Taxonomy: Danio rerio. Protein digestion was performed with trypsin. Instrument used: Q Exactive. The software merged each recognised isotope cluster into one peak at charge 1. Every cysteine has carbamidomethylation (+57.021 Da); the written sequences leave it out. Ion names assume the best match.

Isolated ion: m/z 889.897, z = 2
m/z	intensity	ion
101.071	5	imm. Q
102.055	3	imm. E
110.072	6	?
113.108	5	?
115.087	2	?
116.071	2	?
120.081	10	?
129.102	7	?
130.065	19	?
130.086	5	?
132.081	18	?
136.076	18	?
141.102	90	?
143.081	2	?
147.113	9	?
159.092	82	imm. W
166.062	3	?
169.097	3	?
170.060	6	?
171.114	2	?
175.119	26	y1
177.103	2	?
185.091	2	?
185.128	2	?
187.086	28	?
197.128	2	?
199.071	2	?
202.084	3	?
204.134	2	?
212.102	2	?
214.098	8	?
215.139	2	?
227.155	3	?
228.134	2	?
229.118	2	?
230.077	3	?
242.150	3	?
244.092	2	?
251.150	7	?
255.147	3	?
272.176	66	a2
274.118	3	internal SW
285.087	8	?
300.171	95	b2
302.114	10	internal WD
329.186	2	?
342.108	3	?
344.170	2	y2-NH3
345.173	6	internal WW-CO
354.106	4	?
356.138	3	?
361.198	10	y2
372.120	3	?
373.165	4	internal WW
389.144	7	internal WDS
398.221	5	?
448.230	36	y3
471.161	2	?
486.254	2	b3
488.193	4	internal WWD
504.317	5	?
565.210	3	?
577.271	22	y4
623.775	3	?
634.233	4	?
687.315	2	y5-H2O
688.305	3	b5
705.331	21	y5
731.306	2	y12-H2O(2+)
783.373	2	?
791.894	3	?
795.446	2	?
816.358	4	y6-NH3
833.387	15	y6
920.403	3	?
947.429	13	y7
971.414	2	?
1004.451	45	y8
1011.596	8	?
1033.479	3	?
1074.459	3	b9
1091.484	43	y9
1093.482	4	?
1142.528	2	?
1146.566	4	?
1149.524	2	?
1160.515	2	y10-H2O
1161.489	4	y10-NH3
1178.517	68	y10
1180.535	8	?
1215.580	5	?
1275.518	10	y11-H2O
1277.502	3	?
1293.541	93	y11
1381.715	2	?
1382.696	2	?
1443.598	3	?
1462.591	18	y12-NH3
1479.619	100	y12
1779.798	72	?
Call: LWWDSSGNQQESWR - confident, 99%
Calculated monoisotopic mass: 1777.7808 Da | Explained intensity: 64% | Backbone bonds with an ion: 12 of 13 | Protein match: Titin isoform X1 (ttn.1, A0AC58GHJ4) | Protein positions: 10330-10343 | Precursor neutral mass: 1777.779 Da